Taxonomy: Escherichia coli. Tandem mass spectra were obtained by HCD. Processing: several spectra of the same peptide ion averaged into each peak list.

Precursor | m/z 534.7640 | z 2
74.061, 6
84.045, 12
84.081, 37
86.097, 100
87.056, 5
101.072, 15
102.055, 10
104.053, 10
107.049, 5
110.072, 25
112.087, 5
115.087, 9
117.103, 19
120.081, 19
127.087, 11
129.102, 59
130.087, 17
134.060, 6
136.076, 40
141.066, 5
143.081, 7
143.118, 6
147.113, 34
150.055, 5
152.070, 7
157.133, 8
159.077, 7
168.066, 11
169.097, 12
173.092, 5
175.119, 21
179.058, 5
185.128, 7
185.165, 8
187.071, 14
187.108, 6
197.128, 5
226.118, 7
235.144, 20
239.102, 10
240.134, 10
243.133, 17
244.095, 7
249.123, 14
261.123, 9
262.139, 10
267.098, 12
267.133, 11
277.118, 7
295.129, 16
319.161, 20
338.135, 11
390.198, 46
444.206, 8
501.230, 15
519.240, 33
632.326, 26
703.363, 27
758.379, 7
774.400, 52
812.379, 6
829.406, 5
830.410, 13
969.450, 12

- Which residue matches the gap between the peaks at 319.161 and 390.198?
  The peaks are 71.037 apart, matching alanine (A) with residue mass 71.037.

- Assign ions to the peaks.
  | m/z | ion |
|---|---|
| 147.11 | y1+ +K |
| 262.14 | y2+ +D |
| 319.16 | y3+ +G |
| 390.20 | y4+ +A |
| 519.24 | y5+ +E |
| 632.33 | y6+ +I |
| 703.36 | y7+ +A |
| 774.40 | y8+ +A |
| 969.45 | y9+ +Y[Dioxidation] |
| 295.13 | b2+ +VY[Dioxidation] |
| 129.10 | y1-H2O+ |
| 130.09 | y1-NH3+ |
| 501.23 | y5-H2O+ |
| 277.12 | b2-H2O+ |
| 267.13 | a2+ |
| 115.09 | int AA-CO |
| 143.08 | int AA |
| 157.13 | int AI-CO |
| 185.13 | int AI |
| 239.10 | int Y[Dioxidation]A-CO |
| 243.13 | int IE |
| 244.10 | int AGD |
| 267.10 | int Y[Dioxidation]A |
| 338.14 | int Y[Dioxidation]AA |
| 84.05 | imm(E-H2O) |
| 84.08 | imm(K-NH3) |
| 86.10 | imm(L/I) |
| 102.06 | imm(E) |
| 136.08 | imm(Y) |

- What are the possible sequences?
  VY[Dioxidation]AAIEAGDK
Probability correct: 99%
Other possibilities: n/a

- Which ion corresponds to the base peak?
  Peak at m/z 86.097, assigned imm(L/I): the immonium ion of leucine or isoleucine.

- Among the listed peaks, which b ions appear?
  b2.